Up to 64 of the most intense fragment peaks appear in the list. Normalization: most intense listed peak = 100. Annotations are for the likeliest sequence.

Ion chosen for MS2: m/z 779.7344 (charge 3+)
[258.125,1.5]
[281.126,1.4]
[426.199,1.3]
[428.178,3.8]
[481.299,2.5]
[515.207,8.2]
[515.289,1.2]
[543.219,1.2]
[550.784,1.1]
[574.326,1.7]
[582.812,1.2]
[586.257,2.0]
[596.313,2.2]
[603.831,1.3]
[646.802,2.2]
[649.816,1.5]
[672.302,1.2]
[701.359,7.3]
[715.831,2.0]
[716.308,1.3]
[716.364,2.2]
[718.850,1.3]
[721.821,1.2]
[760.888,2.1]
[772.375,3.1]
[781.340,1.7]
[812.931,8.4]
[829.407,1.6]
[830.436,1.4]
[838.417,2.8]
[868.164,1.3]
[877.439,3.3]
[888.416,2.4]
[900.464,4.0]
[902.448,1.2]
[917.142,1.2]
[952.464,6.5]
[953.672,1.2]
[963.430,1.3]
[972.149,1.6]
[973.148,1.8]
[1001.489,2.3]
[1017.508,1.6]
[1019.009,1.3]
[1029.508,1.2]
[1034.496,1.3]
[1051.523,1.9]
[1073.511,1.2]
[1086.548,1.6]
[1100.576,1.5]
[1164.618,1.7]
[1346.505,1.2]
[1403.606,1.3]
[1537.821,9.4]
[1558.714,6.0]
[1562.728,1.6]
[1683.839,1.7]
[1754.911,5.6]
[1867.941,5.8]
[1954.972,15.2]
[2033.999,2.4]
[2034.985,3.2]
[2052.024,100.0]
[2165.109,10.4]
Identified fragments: internal-PSNE = 428.178, y11 2+ = 582.812, y7 = 701.359, y15 2+ = 812.931, y8 = 838.417, y9 = 952.464, y19-H2O 2+ = 1017.508, y10 = 1051.523, y11 = 1164.618, y14 = 1537.821, y17 = 1867.941, y18 = 1954.972, y19-H2O = 2033.999, y19-NH3 = 2034.985, y19 = 2052.024, y20 = 2165.109
Top hit: ATIPSNESPLYLVNHGESGPVR
ID confidence: 99%
Precursor mass error: +2.3 ppm | Share of listed intensity explained: 66% | Bonds covered: 11 of 21 | Source protein: Protein transport protein Sec24D (SEC24D, O94855) | Species: Homo sapiens | Observed mass: 2336.181 Da | Specificity: one end was not made by the enzyme

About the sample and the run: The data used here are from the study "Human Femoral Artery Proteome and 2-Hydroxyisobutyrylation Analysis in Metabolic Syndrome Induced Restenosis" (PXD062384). Source species: Homo sapiens. Protease: trypsin. Tandem mass spectra were obtained on timsTOF Pro. Note that fragments of known charge are reported as if singly charged.